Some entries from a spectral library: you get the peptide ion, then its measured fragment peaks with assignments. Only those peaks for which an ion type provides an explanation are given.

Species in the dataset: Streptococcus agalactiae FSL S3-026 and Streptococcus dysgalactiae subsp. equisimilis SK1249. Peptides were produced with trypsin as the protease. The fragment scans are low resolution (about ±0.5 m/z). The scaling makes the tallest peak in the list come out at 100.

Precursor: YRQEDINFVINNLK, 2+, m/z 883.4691
{471.26, 13} = y4-NH3
{488.29, 21} = y4
{577.34, 15} = b4
{584.36, 9} = y5-NH3
{601.38, 26} = y5
{602.49, 10} = y5 iso1
{692.31, 100} = b5
{693.30, 40} = b5 iso1
{700.49, 14} = y6
{754.10, 27} = b12++
{777.51, 11} = a6
{805.36, 20} = b6
{806.47, 13} = b6 iso1
{810.70, 46} = b13++
{919.47, 11} = b7
{961.69, 16} = y8
{1066.51, 24} = b8
{1067.48, 12} = b8 iso1
{1074.71, 68} = y9
{1075.71, 39} = y9 iso1
{1165.62, 50} = b9
{1166.56, 34} = b9 iso1
{1189.74, 14} = y10
{1190.66, 11} = y10 iso1
{1278.68, 46} = b10
{1279.71, 30} = b10 iso1
{1392.76, 16} = b11
{1393.64, 10} = b11 iso1
{1506.75, 11} = b12
{1619.90, 11} = b13
{1620.80, 13} = b13 iso1
Confidence in the match: 0.99